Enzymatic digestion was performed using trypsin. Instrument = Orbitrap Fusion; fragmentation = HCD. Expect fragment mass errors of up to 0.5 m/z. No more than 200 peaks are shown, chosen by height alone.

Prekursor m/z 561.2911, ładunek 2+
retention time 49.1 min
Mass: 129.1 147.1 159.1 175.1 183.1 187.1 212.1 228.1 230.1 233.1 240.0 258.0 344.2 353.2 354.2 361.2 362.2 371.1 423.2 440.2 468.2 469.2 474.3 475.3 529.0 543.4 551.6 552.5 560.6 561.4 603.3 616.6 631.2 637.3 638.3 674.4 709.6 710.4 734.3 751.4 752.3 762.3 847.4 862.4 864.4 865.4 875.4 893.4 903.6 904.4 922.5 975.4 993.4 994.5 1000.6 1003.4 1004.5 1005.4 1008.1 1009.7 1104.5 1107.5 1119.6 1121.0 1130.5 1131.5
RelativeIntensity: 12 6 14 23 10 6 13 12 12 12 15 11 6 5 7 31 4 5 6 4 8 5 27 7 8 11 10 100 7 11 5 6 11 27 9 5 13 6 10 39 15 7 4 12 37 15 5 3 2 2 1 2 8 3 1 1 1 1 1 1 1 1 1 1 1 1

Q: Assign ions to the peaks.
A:
p-H2O^2+: 552.5
y5: 751.4
y6: 864.4
y2: 361.2
y4: 637.3
y3: 474.3
y1: 175.1
y6 13C: 865.4
y5 13C: 752.3
b2-H2O: 240.0
Imm-W: 159.1
a2: 230.1
b2: 258.0
b5-NH3: 631.2
y5-NH3: 734.3
y4 13C: 638.3
b4-NH3: 468.2
y7: 993.4
y3 13C: 475.3
b3-NH3: 354.2
y2-NH3: 344.2
b3-H2O: 353.2
b3: 371.1
y2 13C: 362.2
y6-NH3: 847.4
y7 13C: 994.5
y7-H2O: 975.4

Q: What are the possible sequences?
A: QELNYLWR (prob. 99%)